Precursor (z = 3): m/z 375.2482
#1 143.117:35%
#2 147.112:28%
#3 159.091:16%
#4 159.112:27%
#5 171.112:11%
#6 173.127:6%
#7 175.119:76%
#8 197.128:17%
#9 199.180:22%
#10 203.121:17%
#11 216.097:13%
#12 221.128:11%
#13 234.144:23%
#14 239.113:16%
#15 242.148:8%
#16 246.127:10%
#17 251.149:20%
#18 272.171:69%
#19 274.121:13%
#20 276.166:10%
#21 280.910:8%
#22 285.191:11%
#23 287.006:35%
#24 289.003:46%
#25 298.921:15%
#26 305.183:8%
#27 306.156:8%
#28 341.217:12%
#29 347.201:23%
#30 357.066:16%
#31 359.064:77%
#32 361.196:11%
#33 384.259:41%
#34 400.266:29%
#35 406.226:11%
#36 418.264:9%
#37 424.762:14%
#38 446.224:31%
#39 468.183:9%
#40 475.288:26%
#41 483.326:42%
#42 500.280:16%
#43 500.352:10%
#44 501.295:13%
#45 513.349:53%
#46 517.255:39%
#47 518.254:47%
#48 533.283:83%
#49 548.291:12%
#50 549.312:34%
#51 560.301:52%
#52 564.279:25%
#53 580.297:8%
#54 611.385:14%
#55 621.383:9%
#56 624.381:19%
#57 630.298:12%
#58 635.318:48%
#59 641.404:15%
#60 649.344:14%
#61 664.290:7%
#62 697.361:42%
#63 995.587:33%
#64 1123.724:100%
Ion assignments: 175.119 [y1 +R], 272.171 [y2 +P], 400.266 [y3 +K], 513.349 [y4 +L], 641.404 [y5 +Q], 285.191 [b3 +AK[Methyl]A], 384.259 [b4 +V], 483.326 [b5 +V], 611.385 [b6 +Q], 624.381 [y5-NH3], 197.128 [b2-NH3], 1123.724 [parent], 341.217 [int VQL]
Peptide candidates:
1. AK[Methyl]AVVQLKPR (85%)
2. something else (15%)
Theoretical neutral mass: 1122.7237 Da; Intensity explained: 30%; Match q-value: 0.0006; Source protein: Plectin (PLEC, Q15149); Residues: 925-934; Taxon: Homo sapiens; Observed mass: 1122.723 Da; Order not fixed by the main ion series: A1-A3

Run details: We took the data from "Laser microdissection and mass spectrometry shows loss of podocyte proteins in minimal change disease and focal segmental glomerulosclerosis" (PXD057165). The biological source of the sample is Homo sapiens. The protease here was trypsin. Recorded on Q Exactive.